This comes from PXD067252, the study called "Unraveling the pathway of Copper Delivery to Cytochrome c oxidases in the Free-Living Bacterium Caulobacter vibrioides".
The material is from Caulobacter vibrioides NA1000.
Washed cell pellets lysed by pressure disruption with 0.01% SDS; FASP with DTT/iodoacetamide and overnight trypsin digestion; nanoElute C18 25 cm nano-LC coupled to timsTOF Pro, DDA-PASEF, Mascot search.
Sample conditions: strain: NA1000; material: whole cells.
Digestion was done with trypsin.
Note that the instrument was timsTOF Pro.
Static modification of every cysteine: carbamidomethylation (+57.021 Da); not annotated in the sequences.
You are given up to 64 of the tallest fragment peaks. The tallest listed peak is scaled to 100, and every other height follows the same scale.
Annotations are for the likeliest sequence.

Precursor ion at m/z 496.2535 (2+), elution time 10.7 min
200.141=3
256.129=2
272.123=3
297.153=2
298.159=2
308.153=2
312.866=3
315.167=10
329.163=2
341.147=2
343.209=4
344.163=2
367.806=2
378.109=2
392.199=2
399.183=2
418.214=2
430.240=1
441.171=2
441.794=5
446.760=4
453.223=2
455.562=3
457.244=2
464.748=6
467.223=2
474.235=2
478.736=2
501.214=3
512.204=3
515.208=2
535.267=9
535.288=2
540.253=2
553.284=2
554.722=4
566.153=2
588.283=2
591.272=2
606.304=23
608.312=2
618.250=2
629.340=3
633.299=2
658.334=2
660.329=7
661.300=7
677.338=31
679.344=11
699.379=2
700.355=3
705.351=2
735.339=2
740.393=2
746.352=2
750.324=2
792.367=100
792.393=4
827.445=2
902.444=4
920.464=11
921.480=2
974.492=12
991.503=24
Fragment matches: 535.267 = y4, 606.304 = y5, 677.338 = y6, 792.367 = y7, 920.464 = y8, 200.141 = b2, 315.167 = b3, 457.244 = b5, 297.153 = b3-H2O, 991.503 = p
Proposed sequence: AKDAATQMR
Posterior probability: 0.99
Mods: none | Calculated monoisotopic mass: 990.4917 Da | Mass error: +0.8 ppm | Intensity explained: 58% | Organism: Caulobacter vibrioides